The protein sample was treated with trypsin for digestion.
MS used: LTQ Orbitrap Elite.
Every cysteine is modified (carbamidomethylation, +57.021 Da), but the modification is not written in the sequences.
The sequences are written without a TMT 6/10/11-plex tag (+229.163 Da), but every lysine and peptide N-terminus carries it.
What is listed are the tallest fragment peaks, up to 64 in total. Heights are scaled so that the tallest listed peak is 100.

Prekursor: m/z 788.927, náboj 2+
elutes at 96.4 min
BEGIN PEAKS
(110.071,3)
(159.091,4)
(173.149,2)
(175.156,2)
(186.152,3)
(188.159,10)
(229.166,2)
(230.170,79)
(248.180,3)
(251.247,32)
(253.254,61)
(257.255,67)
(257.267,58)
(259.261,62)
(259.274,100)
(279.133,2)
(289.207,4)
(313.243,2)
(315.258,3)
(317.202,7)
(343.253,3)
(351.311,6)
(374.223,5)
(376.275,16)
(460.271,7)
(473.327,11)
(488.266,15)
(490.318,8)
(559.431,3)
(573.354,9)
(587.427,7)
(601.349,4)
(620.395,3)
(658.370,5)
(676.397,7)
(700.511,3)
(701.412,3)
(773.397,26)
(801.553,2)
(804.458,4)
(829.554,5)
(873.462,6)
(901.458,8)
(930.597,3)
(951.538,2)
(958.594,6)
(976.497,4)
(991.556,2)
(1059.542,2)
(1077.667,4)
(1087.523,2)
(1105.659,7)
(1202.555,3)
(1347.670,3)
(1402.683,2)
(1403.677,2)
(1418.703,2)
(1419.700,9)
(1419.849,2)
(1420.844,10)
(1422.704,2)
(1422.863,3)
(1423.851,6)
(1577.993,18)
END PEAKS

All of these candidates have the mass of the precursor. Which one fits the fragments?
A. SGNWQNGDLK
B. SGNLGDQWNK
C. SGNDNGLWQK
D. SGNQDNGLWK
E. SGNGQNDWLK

Result: B, SGNLGDQWNK. Matches (b and y ions) = 4 for A, 12 for B, 4 for C, 4 for D and 4 for E.

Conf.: 99%
Peak annotations: immonium W = 159.091 | intact tag = 230.170 | a1 = 289.207 | b1 = 317.202 | b2 = 374.223 | y1 = 376.275 | a3 = 460.271 | b3 = 488.266 | y2 = 490.318 | a4 = 573.354 | b4 = 601.349 | b5 = 658.370 | y3 = 676.397 | b6 = 773.397 | y4 = 804.458 | a7 = 873.462 | b7 = 901.458 | y6 = 976.497